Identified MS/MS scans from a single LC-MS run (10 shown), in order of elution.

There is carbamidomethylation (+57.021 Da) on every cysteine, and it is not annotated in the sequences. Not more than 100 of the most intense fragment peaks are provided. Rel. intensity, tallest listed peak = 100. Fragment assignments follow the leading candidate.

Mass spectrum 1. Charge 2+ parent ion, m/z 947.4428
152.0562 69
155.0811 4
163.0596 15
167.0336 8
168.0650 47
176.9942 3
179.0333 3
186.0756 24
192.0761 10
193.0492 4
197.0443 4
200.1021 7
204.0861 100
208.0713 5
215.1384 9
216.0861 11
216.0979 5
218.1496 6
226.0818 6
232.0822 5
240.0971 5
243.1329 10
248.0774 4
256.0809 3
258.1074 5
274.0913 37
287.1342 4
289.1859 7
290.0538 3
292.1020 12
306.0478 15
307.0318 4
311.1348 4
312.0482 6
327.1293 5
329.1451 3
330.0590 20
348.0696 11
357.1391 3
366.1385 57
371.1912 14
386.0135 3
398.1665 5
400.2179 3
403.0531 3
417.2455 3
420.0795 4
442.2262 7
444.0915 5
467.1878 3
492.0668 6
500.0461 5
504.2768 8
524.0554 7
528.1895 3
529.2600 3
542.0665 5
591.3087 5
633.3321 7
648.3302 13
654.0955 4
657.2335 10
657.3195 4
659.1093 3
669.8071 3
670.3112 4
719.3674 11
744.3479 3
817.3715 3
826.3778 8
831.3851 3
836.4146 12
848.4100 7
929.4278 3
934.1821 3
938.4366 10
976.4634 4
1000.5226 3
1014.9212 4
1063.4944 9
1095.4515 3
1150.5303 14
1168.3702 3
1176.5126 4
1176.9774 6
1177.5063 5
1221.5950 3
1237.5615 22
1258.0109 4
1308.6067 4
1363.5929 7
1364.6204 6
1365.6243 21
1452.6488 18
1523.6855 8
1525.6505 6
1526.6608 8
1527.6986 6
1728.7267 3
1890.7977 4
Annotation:
| m/z | ion |
|---|---|
| 215.1384 | a2 |
| 216.0979 | ASG internal |
| 218.1496 | y2 |
| 240.0971 | EAG-18 internal |
| 243.1329 | b2 |
| 258.1074 | EAG internal |
| 287.1342 | QAS internal |
| 289.1859 | y3 |
| 311.1348 | EQA-18 internal |
| 329.1451 | EQA internal |
| 371.1912 | b3 |
| 400.2179 | y4-17 |
| 417.2455 | y4 |
| 442.2262 | b4 |
| 504.2768 | y5 |
| 529.2600 | b5 |
| 591.3087 | y6 |
| 648.3302 | y7 |
| 657.3195 | b7 |
| 719.3674 | y8 |
| 744.3479 | b8 |
| 817.3715 | y18-18^2 |
| 826.3778 | y18^2 |
| 831.3851 | b9 |
| 848.4100 | y9 |
| 938.4366 | prec-18^2 |
| 976.4634 | y10 |
| 1063.4944 | y11 |
| 1150.5303 | y12 |
| 1237.5615 | y13 |
| 1308.6067 | y14 |
| 1365.6243 | y15 |
| 1452.6488 | y16 |
| 1523.6855 | y17 |
Suggested sequence: LEQASGASSSQEAGSSQAAK
Confidence: confident
Lower-ranked matches: none
Precursor error: -0.1 ppm
Share of listed intensity explained: 28%
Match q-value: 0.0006

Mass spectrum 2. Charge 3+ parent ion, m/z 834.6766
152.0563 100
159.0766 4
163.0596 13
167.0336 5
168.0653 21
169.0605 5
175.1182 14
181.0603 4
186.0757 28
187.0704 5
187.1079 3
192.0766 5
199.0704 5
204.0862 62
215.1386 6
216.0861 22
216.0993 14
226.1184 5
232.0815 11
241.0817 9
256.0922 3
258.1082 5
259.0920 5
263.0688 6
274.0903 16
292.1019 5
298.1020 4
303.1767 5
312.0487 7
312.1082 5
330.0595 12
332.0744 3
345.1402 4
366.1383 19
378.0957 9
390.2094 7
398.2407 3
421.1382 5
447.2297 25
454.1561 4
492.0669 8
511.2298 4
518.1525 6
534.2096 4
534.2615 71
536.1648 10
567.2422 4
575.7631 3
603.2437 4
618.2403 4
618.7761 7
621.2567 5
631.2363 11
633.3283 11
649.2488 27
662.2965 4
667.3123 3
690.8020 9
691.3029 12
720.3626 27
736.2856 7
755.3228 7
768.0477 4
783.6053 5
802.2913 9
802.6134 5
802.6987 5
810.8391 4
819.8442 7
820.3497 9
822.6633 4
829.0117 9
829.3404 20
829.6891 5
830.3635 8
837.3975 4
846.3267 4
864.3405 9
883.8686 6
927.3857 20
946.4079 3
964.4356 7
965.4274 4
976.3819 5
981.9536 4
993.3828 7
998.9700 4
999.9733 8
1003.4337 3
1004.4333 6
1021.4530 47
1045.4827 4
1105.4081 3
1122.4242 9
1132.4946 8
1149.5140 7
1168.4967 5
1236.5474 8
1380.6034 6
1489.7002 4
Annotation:
| m/z | ion |
|---|---|
| 159.0766 | b2 |
| 169.0605 | EG-18 internal |
| 175.1182 | y1 |
| 187.0704 | EG internal |
| 187.1079 | SV internal |
| 216.0993 | SQ internal |
| 241.0817 | EE-18 internal |
| 258.1082 | QE internal |
| 259.0920 | EE internal |
| 263.0688 | M(+15.99)D internal |
| 303.1767 | y2 |
| 345.1402 | SQE internal |
| 378.0957 | M(+15.99)DD internal |
| 390.2094 | y3 |
| 421.1382 | b4 |
| 447.2297 | y4 |
| 511.2298 | y10^2 |
| 518.1525 | b5-18 |
| 534.2615 | y5 |
| 536.1648 | b5 |
| 618.7761 | y12^2 |
| 621.2567 | a6 |
| 631.2363 | b6-18 |
| 633.3283 | y6 |
| 649.2488 | b6 |
| 662.2965 | y13^2 |
| 690.8020 | y14^2 |
| 691.3029 | y14^2 13C |
| 720.3626 | y7 |
| 736.2856 | b7 |
| 755.3228 | y15^2 |
| 810.8391 | y16-18^2 |
| 819.8442 | y16^2 |
| 820.3497 | y16^2 13C |
| 846.3267 | b8-18 |
| 864.3405 | b8 |
| 883.8686 | y17^2 |
| 927.3857 | y18^2 |
| 964.4356 | y9 |
| 993.3828 | b9 |
| 1003.4337 | y10-18 |
| 1004.4333 | y10-17 |
| 1021.4530 | y10 |
| 1105.4081 | b10-17 |
| 1122.4242 | b10 |
| 1132.4946 | y11-17 |
| 1149.5140 | y11 |
| 1236.5474 | y12 |
| 1380.6034 | y14 |
Suggested sequence: GTM(+15.99)DDISQEEGSSQGEDSVSGSQR
Confidence: confident
Lower-ranked matches: none
Precursor error: -0.6 ppm
Share of listed intensity explained: 50%
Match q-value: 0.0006

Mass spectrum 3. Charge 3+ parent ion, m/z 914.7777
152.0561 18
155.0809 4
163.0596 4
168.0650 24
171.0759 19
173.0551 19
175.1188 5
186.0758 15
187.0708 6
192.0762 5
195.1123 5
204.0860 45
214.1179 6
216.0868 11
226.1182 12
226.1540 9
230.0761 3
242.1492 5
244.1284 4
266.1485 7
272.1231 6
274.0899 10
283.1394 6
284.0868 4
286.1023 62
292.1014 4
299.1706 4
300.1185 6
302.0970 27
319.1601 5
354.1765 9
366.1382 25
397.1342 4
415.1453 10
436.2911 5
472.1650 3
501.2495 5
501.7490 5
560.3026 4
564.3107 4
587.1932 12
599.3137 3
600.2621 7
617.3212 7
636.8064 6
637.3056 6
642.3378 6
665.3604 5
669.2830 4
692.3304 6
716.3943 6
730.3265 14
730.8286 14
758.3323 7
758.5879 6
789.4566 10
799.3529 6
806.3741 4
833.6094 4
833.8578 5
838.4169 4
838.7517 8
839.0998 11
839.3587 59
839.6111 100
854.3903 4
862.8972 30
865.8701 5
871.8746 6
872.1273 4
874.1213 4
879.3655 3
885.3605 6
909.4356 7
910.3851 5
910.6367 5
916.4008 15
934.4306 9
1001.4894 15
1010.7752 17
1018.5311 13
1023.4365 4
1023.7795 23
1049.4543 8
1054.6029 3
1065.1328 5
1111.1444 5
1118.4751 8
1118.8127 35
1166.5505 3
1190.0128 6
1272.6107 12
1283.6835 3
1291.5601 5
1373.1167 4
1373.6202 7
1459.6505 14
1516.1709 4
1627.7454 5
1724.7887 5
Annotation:
| m/z | ion |
|---|---|
| 175.1188 | y1 |
| 230.0761 | b2 |
| 642.3378 | b12^2 |
| 665.3604 | b6 |
| 692.3304 | y6 |
| 730.3265 | y13^2 |
| 730.8286 | y13^2 13C |
| 806.3741 | y7 |
| 838.4169 | y23^3 |
| 838.7517 | y23^3 13C |
| 854.3903 | y16-17^2 |
| 862.8972 | y16^2 |
| 934.4306 | y8 |
| 1018.5311 | b9 |
| 1049.4543 | y9 |
| 1283.6835 | b12 |
| 1291.5601 | y11 |
| 1459.6505 | y13 |
| 1627.7454 | y15 |
| 1724.7887 | y16 |
Suggested sequence: NDPKPLPQQPPAPANQDQNSSQNTR
Confidence: probable
Lower-ranked matches: none
Precursor error: -0.2 ppm
Share of listed intensity explained: 16%
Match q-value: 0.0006

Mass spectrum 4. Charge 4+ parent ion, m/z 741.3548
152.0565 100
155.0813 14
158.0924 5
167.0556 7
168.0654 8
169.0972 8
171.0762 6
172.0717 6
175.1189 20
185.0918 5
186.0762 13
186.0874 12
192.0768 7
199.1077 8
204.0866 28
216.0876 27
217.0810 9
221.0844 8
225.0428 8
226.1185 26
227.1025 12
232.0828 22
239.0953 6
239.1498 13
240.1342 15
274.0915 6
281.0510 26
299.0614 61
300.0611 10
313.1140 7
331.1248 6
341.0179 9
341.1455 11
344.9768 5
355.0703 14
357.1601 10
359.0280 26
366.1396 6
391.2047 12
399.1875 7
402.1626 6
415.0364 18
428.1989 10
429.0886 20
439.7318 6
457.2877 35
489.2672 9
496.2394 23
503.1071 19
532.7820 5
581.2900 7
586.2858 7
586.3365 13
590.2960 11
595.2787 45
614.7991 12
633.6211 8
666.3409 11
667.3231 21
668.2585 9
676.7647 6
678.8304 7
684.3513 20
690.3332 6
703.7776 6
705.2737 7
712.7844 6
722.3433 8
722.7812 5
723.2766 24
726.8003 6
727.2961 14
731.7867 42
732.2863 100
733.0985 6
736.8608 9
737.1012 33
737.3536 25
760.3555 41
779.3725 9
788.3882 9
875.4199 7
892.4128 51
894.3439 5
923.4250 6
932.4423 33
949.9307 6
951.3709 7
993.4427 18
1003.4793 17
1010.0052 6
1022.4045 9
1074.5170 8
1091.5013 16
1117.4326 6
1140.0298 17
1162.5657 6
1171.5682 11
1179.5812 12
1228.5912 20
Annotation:
| m/z | ion |
|---|---|
| 158.0924 | y1-17 |
| 169.0972 | b3-17^2 |
| 175.1189 | y1 |
| 226.1185 | GPA internal |
| 239.1498 | b2-18 |
| 240.1342 | b2-17 |
| 313.1140 | ENS-18 internal |
| 331.1248 | ENS internal |
| 341.1455 | PEN internal |
| 357.1601 | PQM internal |
| 391.2047 | b7^2 |
| 399.1875 | PVSD internal |
| 428.1989 | PQMA internal |
| 439.7318 | b8^2 |
| 457.2877 | y4 |
| 489.2672 | b9^2 |
| 496.2394 | PPVSD internal |
| 532.7820 | b10^2 |
| 581.2900 | b11-18^2 |
| 586.2858 | y12^2 |
| 586.3365 | y5 |
| 590.2960 | b11^2 |
| 595.2787 | y18^3 |
| 614.7991 | y13^2 |
| 633.6211 | y19^3 |
| 666.3409 | b6-18 |
| 667.3231 | b6-17 |
| 678.8304 | y14^2 |
| 684.3513 | b6 |
| 722.3433 | y15^2 |
| 737.1012 | prec-17^4 |
| 737.3536 | prec-17^4 13C |
| 779.3725 | y16^2 |
| 788.3882 | y7 |
| 875.4199 | y8 |
| 892.4128 | y18^2 |
| 932.4423 | y9 |
| 949.9307 | y19^2 |
| 993.4427 | y20^2 |
| 1003.4793 | y10 |
| 1074.5170 | y11 |
| 1091.5013 | y22^2 |
| 1140.0298 | y23^2 |
| 1162.5657 | b11-17 |
| 1171.5682 | y12 |
| 1179.5812 | b11 |
| 1228.5912 | y13 |
Suggested sequence: QKPQMAPPVSDPENSQGPAAGSSDEPGKR
Confidence: confident
Lower-ranked matches: none
Precursor error: +0.5 ppm
Share of listed intensity explained: 45%
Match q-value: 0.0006

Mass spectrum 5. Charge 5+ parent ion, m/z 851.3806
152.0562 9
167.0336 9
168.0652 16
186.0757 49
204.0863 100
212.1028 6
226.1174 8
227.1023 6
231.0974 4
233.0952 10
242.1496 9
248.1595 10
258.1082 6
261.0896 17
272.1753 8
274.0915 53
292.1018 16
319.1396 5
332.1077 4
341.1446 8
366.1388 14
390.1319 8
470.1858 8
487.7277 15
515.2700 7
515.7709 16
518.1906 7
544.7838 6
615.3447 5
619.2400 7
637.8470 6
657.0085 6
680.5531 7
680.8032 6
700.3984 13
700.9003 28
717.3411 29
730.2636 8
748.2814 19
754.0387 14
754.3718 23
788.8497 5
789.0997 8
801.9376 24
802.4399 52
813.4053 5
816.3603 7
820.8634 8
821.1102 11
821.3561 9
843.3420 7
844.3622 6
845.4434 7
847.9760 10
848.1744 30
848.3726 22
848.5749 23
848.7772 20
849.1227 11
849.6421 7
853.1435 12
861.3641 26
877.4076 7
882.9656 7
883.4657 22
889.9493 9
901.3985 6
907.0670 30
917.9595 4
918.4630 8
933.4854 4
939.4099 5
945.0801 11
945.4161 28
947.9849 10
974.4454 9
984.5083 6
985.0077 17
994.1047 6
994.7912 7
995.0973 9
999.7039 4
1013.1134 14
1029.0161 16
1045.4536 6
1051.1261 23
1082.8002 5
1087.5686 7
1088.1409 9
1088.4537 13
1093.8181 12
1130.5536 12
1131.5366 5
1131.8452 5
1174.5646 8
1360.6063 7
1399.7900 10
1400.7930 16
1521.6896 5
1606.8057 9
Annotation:
| m/z | ion |
|---|---|
| 233.0952 | a2 |
| 248.1595 | y2 |
| 261.0896 | b2 |
| 319.1396 | NGF internal |
| 341.1446 | NPE internal |
| 390.1319 | b3 |
| 470.1858 | NPEE internal |
| 518.1906 | b4 |
| 619.2400 | b5 |
| 717.3411 | y6 |
| 730.2636 | b6-18 |
| 748.2814 | b6 |
| 845.4434 | y7 |
| 847.9760 | prec-17^5 |
| 848.1744 | prec-17^5 13C |
| 848.3726 | prec-17^5 13C2 |
| 848.5749 | prec-17^5 13C3 |
| 861.3641 | b7 |
| 907.0670 | y22^3 |
| 945.0801 | y23^3 |
| 945.4161 | y23^3 13C |
| 974.4454 | b8 |
| 994.1047 | y24^3 |
| 1013.1134 | y25^3 |
| 1051.1261 | y26^3 |
| 1087.5686 | y9 |
| 1093.8181 | y27^3 |
Suggested sequence: MEEQTEILQNGFNPEEDKCNNCDQELNKKPQDETK
Confidence: probable
Lower-ranked matches: none
Precursor error: +0.8 ppm
Share of listed intensity explained: 30%
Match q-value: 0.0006

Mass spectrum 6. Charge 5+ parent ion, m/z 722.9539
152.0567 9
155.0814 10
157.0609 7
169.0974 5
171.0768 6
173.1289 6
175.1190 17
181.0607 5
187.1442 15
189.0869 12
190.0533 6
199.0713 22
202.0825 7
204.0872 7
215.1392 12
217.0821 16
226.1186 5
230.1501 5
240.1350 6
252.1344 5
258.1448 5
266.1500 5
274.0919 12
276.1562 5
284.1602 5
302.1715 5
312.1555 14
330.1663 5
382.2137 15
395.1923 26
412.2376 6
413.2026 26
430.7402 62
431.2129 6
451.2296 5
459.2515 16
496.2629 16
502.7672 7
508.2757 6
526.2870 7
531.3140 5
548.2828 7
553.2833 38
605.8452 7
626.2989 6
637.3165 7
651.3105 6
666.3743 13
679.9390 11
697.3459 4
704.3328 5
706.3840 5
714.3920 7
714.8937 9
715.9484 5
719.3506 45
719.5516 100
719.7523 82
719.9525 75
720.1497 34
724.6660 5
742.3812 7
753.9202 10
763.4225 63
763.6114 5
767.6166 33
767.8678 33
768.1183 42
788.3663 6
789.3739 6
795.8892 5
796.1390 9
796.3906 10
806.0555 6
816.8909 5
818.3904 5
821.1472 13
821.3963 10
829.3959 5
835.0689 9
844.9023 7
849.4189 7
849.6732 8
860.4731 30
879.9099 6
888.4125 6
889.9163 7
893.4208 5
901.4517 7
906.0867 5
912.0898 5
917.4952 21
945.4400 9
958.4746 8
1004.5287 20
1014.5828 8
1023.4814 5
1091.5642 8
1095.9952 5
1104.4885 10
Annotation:
| m/z | ion |
|---|---|
| 155.0814 | GP internal |
| 175.1190 | y1 |
| 187.1442 | LT-28 internal |
| 189.0869 | a2 |
| 199.0713 | b2-18 |
| 202.0825 | SN internal |
| 215.1392 | LT internal |
| 217.0821 | b2 |
| 252.1344 | GPP internal |
| 302.1715 | a3 |
| 312.1555 | b3-18 |
| 330.1663 | b3 |
| 382.2137 | y7^2 |
| 413.2026 | b4-18 |
| 430.7402 | y8^2 |
| 431.2129 | b4 |
| 459.2515 | y9^2 |
| 496.2629 | y4 |
| 502.7672 | y10^2 |
| 526.2870 | b5-18 |
| 553.2833 | y5 |
| 651.3105 | PSHSLE internal |
| 666.3743 | y6 |
| 719.3506 | prec-18^5 |
| 719.5516 | prec-17^5 |
| 719.7523 | prec-17^5 13C |
| 719.9525 | prec-17^5 13C2 |
| 720.1497 | prec-17^5 13C3 |
| 742.3812 | b14-18^2 |
| 763.4225 | y7 |
| 860.4731 | y8 |
| 889.9163 | y21^2 |
| 917.4952 | y9 |
| 1004.5287 | y10 |
| 1091.5642 | y11 |
Suggested sequence: ESLTLPSHSLEHLGPPHGGGGGGGSNSSSGPPLGPSHR
Confidence: probable
Lower-ranked matches: none
Precursor error: +0.6 ppm
Share of listed intensity explained: 61%
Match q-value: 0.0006

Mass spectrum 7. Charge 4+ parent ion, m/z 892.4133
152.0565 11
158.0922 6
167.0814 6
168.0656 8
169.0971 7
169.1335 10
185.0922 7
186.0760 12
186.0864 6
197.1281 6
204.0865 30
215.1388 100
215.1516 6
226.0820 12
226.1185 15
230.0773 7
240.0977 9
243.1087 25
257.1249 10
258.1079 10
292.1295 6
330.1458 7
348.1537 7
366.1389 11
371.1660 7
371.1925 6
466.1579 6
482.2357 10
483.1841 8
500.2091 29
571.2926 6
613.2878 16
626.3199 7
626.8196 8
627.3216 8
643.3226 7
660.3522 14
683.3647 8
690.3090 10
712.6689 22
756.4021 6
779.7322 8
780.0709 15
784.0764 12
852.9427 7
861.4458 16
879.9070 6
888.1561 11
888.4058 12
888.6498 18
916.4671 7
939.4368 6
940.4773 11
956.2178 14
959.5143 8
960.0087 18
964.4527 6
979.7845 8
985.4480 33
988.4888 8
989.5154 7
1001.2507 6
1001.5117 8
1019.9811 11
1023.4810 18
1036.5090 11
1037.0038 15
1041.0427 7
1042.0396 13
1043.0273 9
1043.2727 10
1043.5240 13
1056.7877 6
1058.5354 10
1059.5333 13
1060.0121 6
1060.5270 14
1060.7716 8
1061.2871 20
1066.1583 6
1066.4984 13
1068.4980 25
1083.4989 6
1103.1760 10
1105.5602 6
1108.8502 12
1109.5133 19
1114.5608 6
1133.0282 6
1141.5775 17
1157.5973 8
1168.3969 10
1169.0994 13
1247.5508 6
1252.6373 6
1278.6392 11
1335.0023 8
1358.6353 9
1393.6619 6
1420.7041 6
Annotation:
| m/z | ion |
|---|---|
| 158.0922 | y1-17 |
| 226.0820 | b2-17 |
| 243.1087 | b2 |
| 330.1458 | PSY-18 internal |
| 348.1537 | PSY internal |
| 371.1660 | b3 |
| 371.1925 | QEI internal |
| 482.2357 | PQQQ internal |
| 483.1841 | b4-17 |
| 500.2091 | b4 |
| 571.2926 | y10^2 |
| 613.2878 | b5 |
| 643.3226 | y6-17 |
| 660.3522 | y6 |
| 690.3090 | PSYLND internal |
| 712.6689 | y19^3 |
| 888.1561 | prec-17^4 |
| 888.4058 | prec-17^4 13C |
| 888.6498 | prec-17^4 13C2 |
| 916.4671 | y8 |
| 985.4480 | y26^3 |
| 1019.9811 | y18^2 |
| 1066.1583 | y28^3 |
| 1066.4984 | y28^3 13C |
| 1068.4980 | y19^2 |
| 1108.8502 | y29^3 |
| 1133.0282 | y20^2 |
| 1141.5775 | y10 |
| 1247.5508 | y22^2 |
| 1278.6392 | y11 |
| 1393.6619 | y12 |
Suggested sequence: NQQEIPSYLNDEPPEGSM(+15.99)KDHPQQQPGMLSR
Confidence: probable
Lower-ranked matches: none
Precursor error: +1.1 ppm
Share of listed intensity explained: 34%
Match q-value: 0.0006

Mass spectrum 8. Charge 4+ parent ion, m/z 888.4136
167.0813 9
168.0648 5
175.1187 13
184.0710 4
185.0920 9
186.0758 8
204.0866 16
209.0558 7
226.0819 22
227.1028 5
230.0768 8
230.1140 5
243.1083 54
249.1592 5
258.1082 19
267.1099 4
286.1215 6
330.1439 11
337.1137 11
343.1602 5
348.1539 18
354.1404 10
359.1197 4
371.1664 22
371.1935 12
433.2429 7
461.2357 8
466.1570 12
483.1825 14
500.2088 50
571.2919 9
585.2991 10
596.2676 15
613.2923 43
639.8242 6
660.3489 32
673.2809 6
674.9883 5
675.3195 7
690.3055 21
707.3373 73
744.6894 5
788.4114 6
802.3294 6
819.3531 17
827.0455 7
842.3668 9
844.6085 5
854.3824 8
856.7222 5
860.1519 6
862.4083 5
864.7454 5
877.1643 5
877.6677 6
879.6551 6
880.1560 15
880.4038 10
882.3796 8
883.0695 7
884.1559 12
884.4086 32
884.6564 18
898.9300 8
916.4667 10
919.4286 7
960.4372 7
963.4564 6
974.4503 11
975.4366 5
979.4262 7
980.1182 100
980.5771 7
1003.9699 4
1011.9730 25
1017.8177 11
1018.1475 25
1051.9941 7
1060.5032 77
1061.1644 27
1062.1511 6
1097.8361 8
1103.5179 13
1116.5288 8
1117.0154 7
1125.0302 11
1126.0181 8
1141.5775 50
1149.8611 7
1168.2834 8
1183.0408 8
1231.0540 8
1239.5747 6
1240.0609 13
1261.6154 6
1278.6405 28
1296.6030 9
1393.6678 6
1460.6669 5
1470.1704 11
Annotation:
| m/z | ion |
|---|---|
| 167.0813 | PS-18 internal |
| 175.1187 | y1 |
| 185.0920 | PS internal |
| 226.0819 | b2-17 |
| 227.1028 | EP internal |
| 230.0768 | ND internal |
| 230.1140 | QE-28 internal |
| 243.1083 | b2 |
| 258.1082 | QE internal |
| 286.1215 | PGM internal |
| 330.1439 | PSY-18 internal |
| 343.1602 | LND internal |
| 348.1539 | PSY internal |
| 354.1404 | b3-17 |
| 359.1197 | NDE internal |
| 371.1664 | b3 |
| 371.1935 | QEI internal |
| 461.2357 | IPSY internal |
| 483.1825 | b4-17 |
| 500.2088 | b4 |
| 571.2919 | y10^2 |
| 585.2991 | a5 |
| 596.2676 | b5-17 |
| 613.2923 | b5 |
| 639.8242 | y11^2 |
| 660.3489 | y6 |
| 674.9883 | y18^3 |
| 675.3195 | y18^3 13C |
| 690.3055 | PSYLND internal |
| 707.3373 | y19^3 |
| 788.4114 | y7 |
| 884.1559 | prec-17^4 |
| 884.4086 | prec-17^4 13C |
| 884.6564 | prec-17^4 13C2 |
| 898.9300 | y16^2 |
| 916.4667 | y8 |
| 960.4372 | b8 |
| 963.4564 | y17^2 |
| 980.1182 | y26^3 |
| 1011.9730 | y18^2 |
| 1017.8177 | y27^3 |
| 1018.1475 | y27^3 13C |
| 1051.9941 | y19-17^2 |
| 1060.5032 | y19^2 |
| 1103.5179 | y29^3 |
| 1125.0302 | y20^2 |
| 1141.5775 | y10 |
| 1231.0540 | y22-17^2 |
| 1239.5747 | y22^2 |
| 1261.6154 | y11-17 |
| 1278.6405 | y11 |
| 1393.6678 | y12 |
| 1460.6669 | y26-18^2 |
Suggested sequence: NQQEIPSYLNDEPPEGSMKDHPQQQPGMLSR
Confidence: confident
Lower-ranked matches: none
Precursor error: +0.0 ppm
Share of listed intensity explained: 73%
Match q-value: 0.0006

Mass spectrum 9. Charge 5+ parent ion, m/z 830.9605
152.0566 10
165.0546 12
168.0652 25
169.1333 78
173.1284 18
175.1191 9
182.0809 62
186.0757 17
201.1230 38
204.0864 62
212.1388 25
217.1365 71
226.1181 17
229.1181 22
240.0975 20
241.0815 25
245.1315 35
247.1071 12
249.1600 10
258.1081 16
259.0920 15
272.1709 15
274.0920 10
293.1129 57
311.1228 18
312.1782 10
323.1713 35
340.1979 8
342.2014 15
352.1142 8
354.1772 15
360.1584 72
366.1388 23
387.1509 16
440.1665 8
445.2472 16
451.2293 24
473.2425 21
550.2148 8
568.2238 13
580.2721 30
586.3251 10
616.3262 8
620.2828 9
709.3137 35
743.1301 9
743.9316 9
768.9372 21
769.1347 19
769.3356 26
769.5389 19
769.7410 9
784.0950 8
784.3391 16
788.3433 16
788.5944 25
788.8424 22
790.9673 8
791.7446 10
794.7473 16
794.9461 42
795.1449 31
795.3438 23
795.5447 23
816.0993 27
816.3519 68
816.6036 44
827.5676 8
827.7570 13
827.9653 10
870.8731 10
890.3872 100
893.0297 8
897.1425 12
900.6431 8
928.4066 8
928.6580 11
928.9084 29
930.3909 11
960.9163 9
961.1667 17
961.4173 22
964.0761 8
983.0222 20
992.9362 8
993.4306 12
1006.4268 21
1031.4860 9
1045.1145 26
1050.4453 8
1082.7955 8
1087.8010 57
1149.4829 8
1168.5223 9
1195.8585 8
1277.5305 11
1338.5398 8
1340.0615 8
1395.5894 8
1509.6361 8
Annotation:
| m/z | ion |
|---|---|
| 182.0809 | y1 |
| 217.1365 | a2 |
| 245.1315 | b2 |
| 293.1129 | y2-18 |
| 311.1228 | y2 |
| 323.1713 | QPP internal |
| 342.2014 | DIL internal |
| 354.1772 | QQP internal |
| 360.1584 | b3 |
| 387.1509 | EEQ internal |
| 440.1665 | y3 |
| 445.2472 | a4 |
| 451.2293 | QQPP internal |
| 473.2425 | b4 |
| 550.2148 | y4-18 |
| 568.2238 | y4 |
| 580.2721 | PPQQE internal |
| 586.3251 | b5 |
| 709.3137 | PPQQEE internal |
| 870.8731 | y14^2 |
| 890.3872 | y7 |
| 928.4066 | b16^2 |
| 992.9362 | b17^2 |
| 993.4306 | b17^2 13C |
| 1045.1145 | b27^3 |
| 1087.8010 | b28^3 |
| 1395.5894 | y11-17 |
Suggested sequence: LMDILYASEEHEGHTEEPEAEEQAHEQQPPQQEEY
Confidence: probable
Lower-ranked matches: none
Precursor error: +0.1 ppm
Share of listed intensity explained: 38%
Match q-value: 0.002

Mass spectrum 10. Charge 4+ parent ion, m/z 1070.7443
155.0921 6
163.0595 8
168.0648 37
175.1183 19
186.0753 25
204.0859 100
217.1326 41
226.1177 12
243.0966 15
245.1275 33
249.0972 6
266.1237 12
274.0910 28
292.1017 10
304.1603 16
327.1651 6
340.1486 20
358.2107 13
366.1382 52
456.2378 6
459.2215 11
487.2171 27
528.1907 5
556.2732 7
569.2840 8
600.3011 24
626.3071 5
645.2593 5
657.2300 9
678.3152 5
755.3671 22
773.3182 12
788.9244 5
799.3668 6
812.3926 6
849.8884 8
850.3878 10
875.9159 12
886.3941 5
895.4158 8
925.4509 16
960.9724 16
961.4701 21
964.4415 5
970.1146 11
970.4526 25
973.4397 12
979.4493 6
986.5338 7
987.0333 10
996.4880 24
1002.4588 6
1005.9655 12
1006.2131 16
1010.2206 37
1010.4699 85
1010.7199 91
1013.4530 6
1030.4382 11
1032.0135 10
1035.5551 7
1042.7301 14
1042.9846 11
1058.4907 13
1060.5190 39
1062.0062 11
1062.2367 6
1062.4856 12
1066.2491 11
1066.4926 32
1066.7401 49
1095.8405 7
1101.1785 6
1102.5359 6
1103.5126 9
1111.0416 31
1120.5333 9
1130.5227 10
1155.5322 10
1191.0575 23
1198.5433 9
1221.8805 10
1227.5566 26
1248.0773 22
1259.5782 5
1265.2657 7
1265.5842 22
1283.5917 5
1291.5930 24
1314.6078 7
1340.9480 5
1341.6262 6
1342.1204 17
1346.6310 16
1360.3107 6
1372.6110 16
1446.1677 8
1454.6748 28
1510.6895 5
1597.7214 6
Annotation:
| m/z | ion |
|---|---|
| 175.1183 | y1 |
| 217.1326 | PF-28 internal |
| 226.1177 | QP internal |
| 243.0966 | b2 |
| 245.1275 | PF internal |
| 266.1237 | QH internal |
| 304.1603 | y2 |
| 327.1651 | PQT internal |
| 340.1486 | b3 |
| 358.2107 | PFL internal |
| 456.2378 | y8^2 |
| 459.2215 | a4 |
| 487.2171 | b4 |
| 569.2840 | y10^2 |
| 600.3011 | b5 |
| 626.3071 | y11^2 |
| 755.3671 | y7 |
| 799.3668 | b13^2 |
| 849.8884 | b14^2 |
| 850.3878 | b14^2 13C |
| 875.9159 | y15^2 |
| 925.4509 | y16^2 |
| 960.9724 | y17^2 |
| 961.4701 | y17^2 13C |
| 970.1146 | y27^3 |
| 970.4526 | y27^3 13C |
| 996.4880 | y18^2 |
| 1010.2206 | y36^4 |
| 1010.4699 | y36^4 13C |
| 1010.7199 | y36^4 13C2 |
| 1030.4382 | b17^2 |
| 1032.0135 | y19^2 |
| 1058.4907 | y29^3 |
| 1060.5190 | y20^2 |
| 1066.2491 | prec-18^4 |
| 1066.4926 | prec-17^4 |
| 1066.7401 | prec-17^4 13C |
| 1101.1785 | y30^3 |
| 1102.5359 | y21-17^2 |
| 1111.0416 | y21^2 |
| 1120.5333 | y10-17 |
| 1155.5322 | y31^3 |
| 1191.0575 | y22^2 |
| 1198.5433 | y32^3 |
| 1227.5566 | y33^3 |
| 1248.0773 | y23^2 |
| 1259.5782 | b34^3 |
| 1291.5930 | y24^2 |
| 1342.1204 | y25^2 |
| 1346.6310 | y36^3 |
| 1372.6110 | b11 |
| 1446.1677 | y27-17^2 |
| 1454.6748 | y27^2 |
| 1597.7214 | b13 |
Suggested sequence: (+42.01)-AEPFLSEYQHQPQTSNCTGAAAVQEELNPERPPGAEER
Confidence: confident
Lower-ranked matches: none
Precursor error: -0.7 ppm
Share of listed intensity explained: 65%
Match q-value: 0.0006

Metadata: Proteins digested either in solution (ISD) or by protein aggregation capture (PAC); optional plasma pretreatments coded SMSC and RPR; LC-MS/MS proteomics. Enzyme: trypsin. Fragmentation | HCD.